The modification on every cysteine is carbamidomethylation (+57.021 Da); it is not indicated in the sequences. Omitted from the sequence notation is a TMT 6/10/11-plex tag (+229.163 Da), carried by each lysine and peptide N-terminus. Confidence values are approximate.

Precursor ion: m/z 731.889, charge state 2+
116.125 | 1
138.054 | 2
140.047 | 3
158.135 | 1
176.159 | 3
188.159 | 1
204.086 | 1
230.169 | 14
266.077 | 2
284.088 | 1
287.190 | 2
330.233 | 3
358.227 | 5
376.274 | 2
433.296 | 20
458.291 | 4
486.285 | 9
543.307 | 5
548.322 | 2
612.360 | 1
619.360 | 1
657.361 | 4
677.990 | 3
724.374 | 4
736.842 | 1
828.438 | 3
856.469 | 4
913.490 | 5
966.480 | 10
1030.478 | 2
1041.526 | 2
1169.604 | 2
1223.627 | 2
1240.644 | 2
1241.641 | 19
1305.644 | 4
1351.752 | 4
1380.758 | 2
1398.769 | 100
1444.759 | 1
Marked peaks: 376.27 is y1; 433.30 is y2; 548.32 is y3; 619.36 is y4; 287.19 is b1; 358.23 is b2; 486.29 is b3; 543.31 is b4; 1030.48 is b9; 856.47 is y7-CH4SO; 913.49 is y8-CH4SO; 966.48 is b9-CH4SO; 330.23 is a2; 458.29 is a3; 230.17 is cleaved tag
First choice: GAQGPM(ox)GADGK, probability 0.80; alternatively GAQGP(ox)MGADGK, probability 0.15
Source protein: Fibrillar collagen NC1 domain-containing protein (NEMVEDRAFT_v1g205652, A7S288)
Protein positions: 599-609
Organism: Nematostella vectensis

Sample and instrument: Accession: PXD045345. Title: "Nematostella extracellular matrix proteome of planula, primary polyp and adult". organism=Nematostella vectensis. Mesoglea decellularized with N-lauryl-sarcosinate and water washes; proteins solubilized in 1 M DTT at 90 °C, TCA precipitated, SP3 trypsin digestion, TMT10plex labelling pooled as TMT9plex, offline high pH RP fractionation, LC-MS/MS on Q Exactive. Conditions of this sample: material: decellularized mesoglea (extracellular matrix). Digested with trypsin. Mass spectrometer used: Q Exactive.